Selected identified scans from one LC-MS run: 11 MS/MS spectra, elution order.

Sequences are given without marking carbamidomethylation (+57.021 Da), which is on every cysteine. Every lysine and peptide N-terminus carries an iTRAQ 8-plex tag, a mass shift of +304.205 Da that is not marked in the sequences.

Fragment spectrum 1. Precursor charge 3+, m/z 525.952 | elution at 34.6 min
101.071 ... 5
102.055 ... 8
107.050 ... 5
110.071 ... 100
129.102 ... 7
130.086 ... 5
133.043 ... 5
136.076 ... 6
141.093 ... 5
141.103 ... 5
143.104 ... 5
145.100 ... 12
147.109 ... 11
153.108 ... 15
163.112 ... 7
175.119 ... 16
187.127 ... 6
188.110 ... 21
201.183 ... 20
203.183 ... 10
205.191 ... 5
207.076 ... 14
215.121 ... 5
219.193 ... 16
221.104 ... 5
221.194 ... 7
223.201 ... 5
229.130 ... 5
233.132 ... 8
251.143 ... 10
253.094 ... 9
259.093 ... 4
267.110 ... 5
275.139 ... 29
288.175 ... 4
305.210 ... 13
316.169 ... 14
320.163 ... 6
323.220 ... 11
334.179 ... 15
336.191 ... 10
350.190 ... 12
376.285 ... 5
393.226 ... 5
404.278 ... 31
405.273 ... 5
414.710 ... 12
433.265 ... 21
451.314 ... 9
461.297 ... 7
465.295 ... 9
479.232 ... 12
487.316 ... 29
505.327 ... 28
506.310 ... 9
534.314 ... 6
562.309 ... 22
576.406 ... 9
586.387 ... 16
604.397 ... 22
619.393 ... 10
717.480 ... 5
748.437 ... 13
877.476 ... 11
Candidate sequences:
1. QEHEELLFAR	0.99
Ion assignments:
101.071 ... 5 imm Q
102.055 ... 8 imm E
107.050 ... 5 ?
110.071 ... 100 imm H
129.102 ... 7 ?
130.086 ... 5 ?
133.043 ... 5 ?
136.076 ... 6 ?
141.093 ... 5 ?
141.103 ... 5 ?
143.104 ... 5 ?
145.100 ... 12 ?
147.109 ... 11 ?
153.108 ... 15 ?
163.112 ... 7 ?
175.119 ... 16 y1
187.127 ... 6 ?
188.110 ... 21 ?
201.183 ... 20 ?
203.183 ... 10 ?
205.191 ... 5 ?
207.076 ... 14 ?
215.121 ... 5 ?
219.193 ... 16 ?
221.104 ... 5 ?
221.194 ... 7 ?
223.201 ... 5 ?
229.130 ... 5 y2-NH3
233.132 ... 8 ?
251.143 ... 10 ?
253.094 ... 9 ?
259.093 ... 4 ?
267.110 ... 5 ?
275.139 ... 29 ?
288.175 ... 4 ?
305.210 ... 13 intact tag
316.169 ... 14 ?
320.163 ... 6 ?
323.220 ... 11 ?
334.179 ... 15 ?
336.191 ... 10 ?
350.190 ... 12 b3(2+)
376.285 ... 5 ?
393.226 ... 5 y3
404.278 ... 31 ?
405.273 ... 5 a1
414.710 ... 12 b4(2+)
433.265 ... 21 b1
451.314 ... 9 ?
461.297 ... 7 ?
465.295 ... 9 ?
479.232 ... 12 b5(2+)
487.316 ... 29 ?
505.327 ... 28 ?
506.310 ... 9 y4
534.314 ... 6 a2
562.309 ... 22 b2
576.406 ... 9 ?
586.387 ... 16 ?
604.397 ... 22 ?
619.393 ... 10 y5
717.480 ... 5 ?
748.437 ... 13 y6
877.476 ... 11 y7

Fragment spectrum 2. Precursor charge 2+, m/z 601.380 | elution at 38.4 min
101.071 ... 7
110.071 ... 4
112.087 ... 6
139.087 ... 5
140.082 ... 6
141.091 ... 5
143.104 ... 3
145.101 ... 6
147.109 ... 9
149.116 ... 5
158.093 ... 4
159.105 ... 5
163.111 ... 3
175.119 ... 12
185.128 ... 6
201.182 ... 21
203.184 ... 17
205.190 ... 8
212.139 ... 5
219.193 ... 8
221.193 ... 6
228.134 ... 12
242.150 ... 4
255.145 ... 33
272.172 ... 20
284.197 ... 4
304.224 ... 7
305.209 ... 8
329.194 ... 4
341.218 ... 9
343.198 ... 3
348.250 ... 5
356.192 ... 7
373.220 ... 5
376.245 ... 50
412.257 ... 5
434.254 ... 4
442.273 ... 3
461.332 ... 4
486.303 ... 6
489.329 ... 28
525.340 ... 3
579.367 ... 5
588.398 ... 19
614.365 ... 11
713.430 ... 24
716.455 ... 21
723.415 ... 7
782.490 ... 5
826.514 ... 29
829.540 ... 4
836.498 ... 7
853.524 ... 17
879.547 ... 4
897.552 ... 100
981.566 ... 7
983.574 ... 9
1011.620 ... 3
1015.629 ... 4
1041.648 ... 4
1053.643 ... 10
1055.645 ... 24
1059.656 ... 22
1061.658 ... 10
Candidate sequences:
1. AIVQLTPR	0.99
Ion assignments:
101.071 ... 7 imm Q
110.071 ... 4 ?
112.087 ... 6 imm R-NH3
139.087 ... 5 ?
140.082 ... 6 ?
141.091 ... 5 ?
143.104 ... 3 ?
145.101 ... 6 ?
147.109 ... 9 ?
149.116 ... 5 ?
158.093 ... 4 y1-NH3
159.105 ... 5 ?
163.111 ... 3 ?
175.119 ... 12 y1
185.128 ... 6 ?
201.182 ... 21 ?
203.184 ... 17 ?
205.190 ... 8 ?
212.139 ... 5 ?
219.193 ... 8 ?
221.193 ... 6 ?
228.134 ... 12 ?
242.150 ... 4 ?
255.145 ... 33 y2-NH3
272.172 ... 20 y2
284.197 ... 4 ?
304.224 ... 7 ?
305.209 ... 8 ?
329.194 ... 4 ?
341.218 ... 9 internal-IVQ
343.198 ... 3 internal-QLT
348.250 ... 5 a1
356.192 ... 7 y3-NH3
373.220 ... 5 y3
376.245 ... 50 b1
412.257 ... 5 ?
434.254 ... 4 ?
442.273 ... 3 ?
461.332 ... 4 a2
486.303 ... 6 y4
489.329 ... 28 b2
525.340 ... 3 ?
579.367 ... 5 ?
588.398 ... 19 b3
614.365 ... 11 y5
713.430 ... 24 y6
716.455 ... 21 b4
723.415 ... 7 ?
782.490 ... 5 ?
826.514 ... 29 y7
829.540 ... 4 b5
836.498 ... 7 ?
853.524 ... 17 ?
879.547 ... 4 ?
897.552 ... 100 ?
981.566 ... 7 ?
983.574 ... 9 ?
1011.620 ... 3 ?
1015.629 ... 4 ?
1041.648 ... 4 ?
1053.643 ... 10 ?
1055.645 ... 24 ?
1059.656 ... 22 ?
1061.658 ... 10 ?

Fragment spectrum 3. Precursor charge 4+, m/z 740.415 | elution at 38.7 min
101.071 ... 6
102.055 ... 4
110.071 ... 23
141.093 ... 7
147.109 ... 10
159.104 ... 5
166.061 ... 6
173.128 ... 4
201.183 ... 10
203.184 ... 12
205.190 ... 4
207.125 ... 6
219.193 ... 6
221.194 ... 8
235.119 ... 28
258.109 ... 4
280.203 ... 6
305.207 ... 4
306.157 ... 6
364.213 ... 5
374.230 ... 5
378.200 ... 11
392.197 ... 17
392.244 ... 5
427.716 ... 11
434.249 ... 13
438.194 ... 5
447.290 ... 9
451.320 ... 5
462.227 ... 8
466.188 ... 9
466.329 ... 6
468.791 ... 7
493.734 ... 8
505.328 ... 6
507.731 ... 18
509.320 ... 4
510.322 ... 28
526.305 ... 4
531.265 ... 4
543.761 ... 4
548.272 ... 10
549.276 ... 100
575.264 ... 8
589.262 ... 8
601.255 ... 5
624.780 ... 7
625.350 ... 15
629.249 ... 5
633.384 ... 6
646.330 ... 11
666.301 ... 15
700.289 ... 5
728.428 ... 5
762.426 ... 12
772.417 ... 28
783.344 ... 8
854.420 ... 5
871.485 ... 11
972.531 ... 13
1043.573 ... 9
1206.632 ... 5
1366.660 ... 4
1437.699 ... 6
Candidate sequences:
1. SIQEIQELDKDDESLRK	0.90
Ion assignments:
101.071 ... 6 imm Q
102.055 ... 4 imm E
110.071 ... 23 ?
141.093 ... 7 ?
147.109 ... 10 ?
159.104 ... 5 ?
166.061 ... 6 ?
173.128 ... 4 ?
201.183 ... 10 ?
203.184 ... 12 ?
205.190 ... 4 ?
207.125 ... 6 ?
219.193 ... 6 ?
221.194 ... 8 ?
235.119 ... 28 ?
258.109 ... 4 ?
280.203 ... 6 ?
305.207 ... 4 ?
306.157 ... 6 ?
364.213 ... 5 ?
374.230 ... 5 ?
378.200 ... 11 ?
392.197 ... 17 ?
392.244 ... 5 b1
427.716 ... 11 ?
434.249 ... 13 ?
438.194 ... 5 ?
447.290 ... 9 ?
451.320 ... 5 y1
462.227 ... 8 ?
466.188 ... 9 ?
466.329 ... 6 ?
468.791 ... 7 y5(2+)
493.734 ... 8 ?
505.328 ... 6 b2
507.731 ... 18 ?
509.320 ... 4 ?
510.322 ... 28 ?
526.305 ... 4 y6(2+)
531.265 ... 4 ?
543.761 ... 4 ?
548.272 ... 10 ?
549.276 ... 100 ?
575.264 ... 8 ?
589.262 ... 8 ?
601.255 ... 5 ?
624.780 ... 7 ?
625.350 ... 15 ?
629.249 ... 5 ?
633.384 ... 6 b3
646.330 ... 11 ?
666.301 ... 15 ?
700.289 ... 5 ?
728.428 ... 5 ?
762.426 ... 12 b4
772.417 ... 28 ?
783.344 ... 8 ?
854.420 ... 5 ?
871.485 ... 11 ?
972.531 ... 13 ?
1043.573 ... 9 ?
1206.632 ... 5 ?
1366.660 ... 4 ?
1437.699 ... 6 ?

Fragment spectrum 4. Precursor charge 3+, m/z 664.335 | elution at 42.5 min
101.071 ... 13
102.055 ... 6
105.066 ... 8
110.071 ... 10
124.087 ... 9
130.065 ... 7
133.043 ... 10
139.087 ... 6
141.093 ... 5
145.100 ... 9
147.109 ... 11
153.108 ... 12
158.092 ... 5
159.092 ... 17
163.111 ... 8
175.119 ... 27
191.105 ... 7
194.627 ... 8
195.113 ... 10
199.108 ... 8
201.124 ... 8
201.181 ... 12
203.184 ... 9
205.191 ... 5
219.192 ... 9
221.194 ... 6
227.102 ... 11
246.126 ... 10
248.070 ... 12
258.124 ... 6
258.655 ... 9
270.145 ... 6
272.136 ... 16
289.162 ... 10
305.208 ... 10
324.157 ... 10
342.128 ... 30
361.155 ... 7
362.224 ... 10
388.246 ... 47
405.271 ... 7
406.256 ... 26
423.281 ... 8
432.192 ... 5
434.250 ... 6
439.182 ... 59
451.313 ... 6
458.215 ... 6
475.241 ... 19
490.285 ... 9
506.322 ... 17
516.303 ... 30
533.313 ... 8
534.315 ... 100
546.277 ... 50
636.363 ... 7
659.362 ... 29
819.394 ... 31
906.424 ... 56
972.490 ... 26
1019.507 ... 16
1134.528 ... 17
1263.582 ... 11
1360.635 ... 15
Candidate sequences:
1. TQPPEDISCIAWNR	0.99
Ion assignments:
101.071 ... 13 imm Q
102.055 ... 6 imm E
105.066 ... 8 ?
110.071 ... 10 ?
124.087 ... 9 ?
130.065 ... 7 ?
133.043 ... 10 imm C(cam)
139.087 ... 6 ?
141.093 ... 5 ?
145.100 ... 9 ?
147.109 ... 11 ?
153.108 ... 12 ?
158.092 ... 5 y1-NH3
159.092 ... 17 imm W
163.111 ... 8 ?
175.119 ... 27 y1
191.105 ... 7 ?
194.627 ... 8 ?
195.113 ... 10 internal-PP
199.108 ... 8 internal-PE-CO
201.124 ... 8 internal-IS
201.181 ... 12 ?
203.184 ... 9 ?
205.191 ... 5 ?
219.192 ... 9 ?
221.194 ... 6 ?
227.102 ... 11 internal-PE
246.126 ... 10 ?
248.070 ... 12 internal-SC
258.124 ... 6 internal-AW
258.655 ... 9 ?
270.145 ... 6 ?
272.136 ... 16 y2-NH3
289.162 ... 10 y2
305.208 ... 10 ?
324.157 ... 10 internal-PPE
342.128 ... 30 internal-PED
361.155 ... 7 internal-ISC
362.224 ... 10 ?
388.246 ... 47 ?
405.271 ... 7 ?
406.256 ... 26 b1
423.281 ... 8 ?
432.192 ... 5 internal-SCIA
434.250 ... 6 ?
439.182 ... 59 internal-PPED
451.313 ... 6 ?
458.215 ... 6 y3-NH3
475.241 ... 19 y3
490.285 ... 9 ?
506.322 ... 17 a2
516.303 ... 30 b2-H2O
533.313 ... 8 ?
534.315 ... 100 b2
546.277 ... 50 y4
636.363 ... 7 ?
659.362 ... 29 y5
819.394 ... 31 y6
906.424 ... 56 y7
972.490 ... 26 b6
1019.507 ... 16 y8
1134.528 ... 17 y9
1263.582 ... 11 y10
1360.635 ... 15 y11

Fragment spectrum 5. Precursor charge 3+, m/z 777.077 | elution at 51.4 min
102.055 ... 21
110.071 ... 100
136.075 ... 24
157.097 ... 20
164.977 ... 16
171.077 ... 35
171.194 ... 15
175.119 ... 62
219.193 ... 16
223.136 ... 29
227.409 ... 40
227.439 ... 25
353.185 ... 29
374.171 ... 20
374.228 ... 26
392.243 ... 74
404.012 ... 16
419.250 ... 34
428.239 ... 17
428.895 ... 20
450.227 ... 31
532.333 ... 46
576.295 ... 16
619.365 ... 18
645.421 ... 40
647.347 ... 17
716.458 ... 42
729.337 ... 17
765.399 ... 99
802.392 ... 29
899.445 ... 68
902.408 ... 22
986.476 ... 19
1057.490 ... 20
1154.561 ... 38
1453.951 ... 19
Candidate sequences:
1. SPFEIISPPASPPEMAAQR	0.99
Ion assignments:
102.055 ... 21 imm E
110.071 ... 100 ?
136.075 ... 24 ?
157.097 ... 20 ?
164.977 ... 16 ?
171.077 ... 35 ?
171.194 ... 15 ?
175.119 ... 62 y1
219.193 ... 16 ?
223.136 ... 29 ?
227.409 ... 40 ?
227.439 ... 25 ?
353.185 ... 29 internal-SPPA
374.171 ... 20 internal-PFE
374.228 ... 26 ?
392.243 ... 74 b1
404.012 ... 16 ?
419.250 ... 34 ?
428.239 ... 17 ?
428.895 ... 20 ?
450.227 ... 31 y8(2+)
532.333 ... 46 ?
576.295 ... 16 y5
619.365 ... 18 ?
645.421 ... 40 ?
647.347 ... 17 ?
716.458 ... 42 ?
729.337 ... 17 ?
765.399 ... 99 b4
802.392 ... 29 y7
899.445 ... 68 y8
902.408 ... 22 ?
986.476 ... 19 y9
1057.490 ... 20 ?
1154.561 ... 38 y11
1453.951 ... 19 ?

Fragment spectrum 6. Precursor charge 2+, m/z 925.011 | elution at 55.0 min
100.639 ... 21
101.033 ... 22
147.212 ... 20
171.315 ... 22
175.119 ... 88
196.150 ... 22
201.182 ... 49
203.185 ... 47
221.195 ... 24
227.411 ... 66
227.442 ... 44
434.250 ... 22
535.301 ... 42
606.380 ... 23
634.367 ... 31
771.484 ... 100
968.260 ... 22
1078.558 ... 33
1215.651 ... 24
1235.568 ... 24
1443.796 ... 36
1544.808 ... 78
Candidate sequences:
1. TEVLSEDLLQIER	0.90
Ion assignments:
100.639 ... 21 ?
101.033 ... 22 ?
147.212 ... 20 ?
171.315 ... 22 ?
175.119 ... 88 y1
196.150 ... 22 ?
201.182 ... 49 ?
203.185 ... 47 ?
221.195 ... 24 ?
227.411 ... 66 ?
227.442 ... 44 ?
434.250 ... 22 ?
535.301 ... 42 b2
606.380 ... 23 a3
634.367 ... 31 b3
771.484 ... 100 y6
968.260 ... 22 ?
1078.558 ... 33 b7
1215.651 ... 24 y10
1235.568 ... 24 ?
1443.796 ... 36 y12
1544.808 ... 78 ?

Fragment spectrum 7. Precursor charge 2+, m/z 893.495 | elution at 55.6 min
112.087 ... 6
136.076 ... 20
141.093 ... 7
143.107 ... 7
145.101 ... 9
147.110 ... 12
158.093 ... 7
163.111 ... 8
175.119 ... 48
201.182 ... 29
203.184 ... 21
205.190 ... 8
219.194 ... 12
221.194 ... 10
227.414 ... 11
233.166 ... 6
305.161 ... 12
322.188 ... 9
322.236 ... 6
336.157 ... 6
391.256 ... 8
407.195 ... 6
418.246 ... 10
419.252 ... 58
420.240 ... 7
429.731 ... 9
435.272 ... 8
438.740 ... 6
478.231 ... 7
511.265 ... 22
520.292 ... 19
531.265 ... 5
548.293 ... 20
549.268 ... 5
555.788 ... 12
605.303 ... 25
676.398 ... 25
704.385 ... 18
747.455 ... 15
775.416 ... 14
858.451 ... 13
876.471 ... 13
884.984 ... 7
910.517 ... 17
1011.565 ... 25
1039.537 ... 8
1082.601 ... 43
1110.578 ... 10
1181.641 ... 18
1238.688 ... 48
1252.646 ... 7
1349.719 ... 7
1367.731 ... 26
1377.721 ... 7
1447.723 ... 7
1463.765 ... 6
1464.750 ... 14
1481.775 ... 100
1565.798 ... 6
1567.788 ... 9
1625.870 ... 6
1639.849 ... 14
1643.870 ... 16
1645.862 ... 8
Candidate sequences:
1. NEGVATYAAAVLFR	0.99
Ion assignments:
112.087 ... 6 imm R-NH3
136.076 ... 20 imm Y
141.093 ... 7 ?
143.107 ... 7 ?
145.101 ... 9 ?
147.110 ... 12 ?
158.093 ... 7 y1-NH3
163.111 ... 8 ?
175.119 ... 48 y1
201.182 ... 29 ?
203.184 ... 21 ?
205.190 ... 8 ?
219.194 ... 12 ?
221.194 ... 10 ?
227.414 ... 11 ?
233.166 ... 6 ?
305.161 ... 12 y2-NH3
322.188 ... 9 y2
322.236 ... 6 ?
336.157 ... 6 internal-ATY
391.256 ... 8 a1
407.195 ... 6 internal-ATYA
418.246 ... 10 y3-NH3
419.252 ... 58 b1
420.240 ... 7 ?
429.731 ... 9 ?
435.272 ... 8 y3
438.740 ... 6 ?
478.231 ... 7 ?
511.265 ... 22 ?
520.292 ... 19 ?
531.265 ... 5 b2-NH3
548.293 ... 20 b2
549.268 ... 5 ?
555.788 ... 12 ?
605.303 ... 25 ?
676.398 ... 25 a4
704.385 ... 18 b4
747.455 ... 15 y7
775.416 ... 14 b5
858.451 ... 13 b6-H2O
876.471 ... 13 b6
884.984 ... 7 prec-NH3(2+)
910.517 ... 17 y8
1011.565 ... 25 y9
1039.537 ... 8 b7
1082.601 ... 43 y10
1110.578 ... 10 b8
1181.641 ... 18 ?
1238.688 ... 48 y12
1252.646 ... 7 b10
1349.719 ... 7 y13-H2O
1367.731 ... 26 y13
1377.721 ... 7 ?
1447.723 ... 7 ?
1463.765 ... 6 ?
1464.750 ... 14 ?
1481.775 ... 100 ?
1565.798 ... 6 ?
1567.788 ... 9 ?
1625.870 ... 6 ?
1639.849 ... 14 ?
1643.870 ... 16 ?
1645.862 ... 8 ?

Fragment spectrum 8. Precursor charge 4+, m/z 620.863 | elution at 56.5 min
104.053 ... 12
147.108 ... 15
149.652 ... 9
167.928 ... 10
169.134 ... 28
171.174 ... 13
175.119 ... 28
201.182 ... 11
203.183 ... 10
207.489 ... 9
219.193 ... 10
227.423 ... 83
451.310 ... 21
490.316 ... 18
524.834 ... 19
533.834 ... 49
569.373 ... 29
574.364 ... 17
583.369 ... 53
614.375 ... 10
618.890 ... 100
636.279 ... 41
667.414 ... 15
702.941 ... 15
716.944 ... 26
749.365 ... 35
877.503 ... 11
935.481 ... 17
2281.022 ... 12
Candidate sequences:
1. LKESVAPVLSVLTECAR	0.99
Ion assignments:
104.053 ... 12 ?
147.108 ... 15 ?
149.652 ... 9 ?
167.928 ... 10 ?
169.134 ... 28 ?
171.174 ... 13 ?
175.119 ... 28 y1
201.182 ... 11 ?
203.183 ... 10 ?
207.489 ... 9 ?
219.193 ... 10 ?
227.423 ... 83 ?
451.310 ... 21 ?
490.316 ... 18 b3(2+)
524.834 ... 19 b4-H2O(2+)
533.834 ... 49 b4(2+)
569.373 ... 29 ?
574.364 ... 17 b5-H2O(2+)
583.369 ... 53 b5(2+)
614.375 ... 10 ?
618.890 ... 100 b6(2+)
636.279 ... 41 y5
667.414 ... 15 b7(2+)
702.941 ... 15 ?
716.944 ... 26 b8(2+)
749.365 ... 35 y6
877.503 ... 11 ?
935.481 ... 17 ?
2281.022 ... 12 ?

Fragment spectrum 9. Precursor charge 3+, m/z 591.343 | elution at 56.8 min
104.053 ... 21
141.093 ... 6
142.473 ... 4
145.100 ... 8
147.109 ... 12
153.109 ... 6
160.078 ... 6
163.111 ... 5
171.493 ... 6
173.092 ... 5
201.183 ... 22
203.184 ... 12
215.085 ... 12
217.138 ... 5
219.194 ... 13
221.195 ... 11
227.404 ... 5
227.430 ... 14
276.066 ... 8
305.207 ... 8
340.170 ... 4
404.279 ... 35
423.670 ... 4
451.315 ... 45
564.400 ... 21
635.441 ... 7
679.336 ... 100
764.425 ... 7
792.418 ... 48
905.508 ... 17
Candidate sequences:
1. VCDLIMTAIK	0.99
Ion assignments:
104.053 ... 21 imm M
141.093 ... 6 ?
142.473 ... 4 ?
145.100 ... 8 ?
147.109 ... 12 ?
153.109 ... 6 ?
160.078 ... 6 ?
163.111 ... 5 ?
171.493 ... 6 ?
173.092 ... 5 internal-TA
201.183 ... 22 ?
203.184 ... 12 ?
215.085 ... 12 ?
217.138 ... 5 ?
219.194 ... 13 ?
221.195 ... 11 ?
227.404 ... 5 ?
227.430 ... 14 ?
276.066 ... 8 internal-CD
305.207 ... 8 ?
340.170 ... 4 ?
404.279 ... 35 b1
423.670 ... 4 ?
451.315 ... 45 y1
564.400 ... 21 y2
635.441 ... 7 y3
679.336 ... 100 b3
764.425 ... 7 a4
792.418 ... 48 b4
905.508 ... 17 b5

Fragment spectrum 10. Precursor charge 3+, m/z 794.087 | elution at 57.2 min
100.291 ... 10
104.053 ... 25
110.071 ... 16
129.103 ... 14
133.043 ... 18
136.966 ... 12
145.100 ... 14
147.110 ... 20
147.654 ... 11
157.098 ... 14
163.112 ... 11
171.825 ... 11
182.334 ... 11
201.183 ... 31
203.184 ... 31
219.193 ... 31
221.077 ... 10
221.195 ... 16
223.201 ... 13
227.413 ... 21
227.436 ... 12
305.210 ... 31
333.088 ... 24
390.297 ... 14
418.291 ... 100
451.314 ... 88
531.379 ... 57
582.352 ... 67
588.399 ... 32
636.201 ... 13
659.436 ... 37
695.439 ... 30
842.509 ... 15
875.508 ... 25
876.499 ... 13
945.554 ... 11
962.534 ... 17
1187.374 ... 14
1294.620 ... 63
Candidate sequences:
1. IIGATDSCGDLMFLMK	0.99
Ion assignments:
100.291 ... 10 ?
104.053 ... 25 imm M
110.071 ... 16 ?
129.103 ... 14 ?
133.043 ... 18 imm C(cam)
136.966 ... 12 ?
145.100 ... 14 ?
147.110 ... 20 ?
147.654 ... 11 ?
157.098 ... 14 ?
163.112 ... 11 ?
171.825 ... 11 ?
182.334 ... 11 ?
201.183 ... 31 ?
203.184 ... 31 ?
219.193 ... 31 ?
221.077 ... 10 ?
221.195 ... 16 ?
223.201 ... 13 ?
227.413 ... 21 ?
227.436 ... 12 ?
305.210 ... 31 intact tag
333.088 ... 24 ?
390.297 ... 14 a1
418.291 ... 100 b1
451.314 ... 88 y1
531.379 ... 57 b2
582.352 ... 67 y2
588.399 ... 32 b3
636.201 ... 13 ?
659.436 ... 37 b4
695.439 ... 30 y3
842.509 ... 15 y4
875.508 ... 25 b6
876.499 ... 13 ?
945.554 ... 11 ?
962.534 ... 17 b7
1187.374 ... 14 ?
1294.620 ... 63 b10

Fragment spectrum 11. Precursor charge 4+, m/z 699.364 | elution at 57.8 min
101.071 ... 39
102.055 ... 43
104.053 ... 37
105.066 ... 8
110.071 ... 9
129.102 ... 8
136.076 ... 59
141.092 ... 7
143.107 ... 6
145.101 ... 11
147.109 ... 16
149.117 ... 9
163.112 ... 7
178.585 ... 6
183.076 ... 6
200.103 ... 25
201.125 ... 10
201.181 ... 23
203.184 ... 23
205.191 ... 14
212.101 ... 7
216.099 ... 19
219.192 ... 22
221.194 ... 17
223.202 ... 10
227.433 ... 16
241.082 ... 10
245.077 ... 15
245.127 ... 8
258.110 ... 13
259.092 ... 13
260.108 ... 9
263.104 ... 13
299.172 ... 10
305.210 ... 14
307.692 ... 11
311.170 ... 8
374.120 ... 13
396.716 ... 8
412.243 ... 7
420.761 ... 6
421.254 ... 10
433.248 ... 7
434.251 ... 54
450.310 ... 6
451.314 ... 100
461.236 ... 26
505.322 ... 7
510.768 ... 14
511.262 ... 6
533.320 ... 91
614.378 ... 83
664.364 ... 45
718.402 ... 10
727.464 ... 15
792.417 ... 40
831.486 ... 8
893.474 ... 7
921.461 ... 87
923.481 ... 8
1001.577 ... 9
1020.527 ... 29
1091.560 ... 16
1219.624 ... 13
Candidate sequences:
1. EVMQEVAQLSQFDEELYK	0.99
Ion assignments:
101.071 ... 39 imm Q
102.055 ... 43 imm E
104.053 ... 37 imm M
105.066 ... 8 ?
110.071 ... 9 ?
129.102 ... 8 ?
136.076 ... 59 imm Y
141.092 ... 7 ?
143.107 ... 6 ?
145.101 ... 11 ?
147.109 ... 16 ?
149.117 ... 9 ?
163.112 ... 7 ?
178.585 ... 6 ?
183.076 ... 6 ?
200.103 ... 25 internal-AQ
201.125 ... 10 ?
201.181 ... 23 ?
203.184 ... 23 ?
205.191 ... 14 ?
212.101 ... 7 ?
216.099 ... 19 internal-SQ
219.192 ... 22 ?
221.194 ... 17 ?
223.202 ... 10 ?
227.433 ... 16 ?
241.082 ... 10 internal-EE-H2O
245.077 ... 15 internal-DE
245.127 ... 8 ?
258.110 ... 13 ?
259.092 ... 13 internal-EE
260.108 ... 9 ?
263.104 ... 13 ?
299.172 ... 10 ?
305.210 ... 14 intact tag
307.692 ... 11 y2(2+)
311.170 ... 8 ?
374.120 ... 13 internal-DEE
396.716 ... 8 ?
412.243 ... 7 ?
420.761 ... 6 ?
421.254 ... 10 ?
433.248 ... 7 ?
434.251 ... 54 b1
450.310 ... 6 ?
451.314 ... 100 y1
461.236 ... 26 ?
505.322 ... 7 a2
510.768 ... 14 ?
511.262 ... 6 ?
533.320 ... 91 b2
614.378 ... 83 y2
664.364 ... 45 b3
718.402 ... 10 ?
727.464 ... 15 y3
792.417 ... 40 b4
831.486 ... 8 ?
893.474 ... 7 ?
921.461 ... 87 b5
923.481 ... 8 ?
1001.577 ... 9 ?
1020.527 ... 29 b6
1091.560 ... 16 b7
1219.624 ... 13 b8

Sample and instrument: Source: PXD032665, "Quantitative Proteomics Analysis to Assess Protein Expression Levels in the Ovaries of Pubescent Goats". The sample derives from Capra hircus. Sample details: strain: Anhui white goat; material: ovary; itraq mix: prepubertal and pubertal ovaries. Digestion protease: trypsin. Spectra were acquired on Q Exactive HF.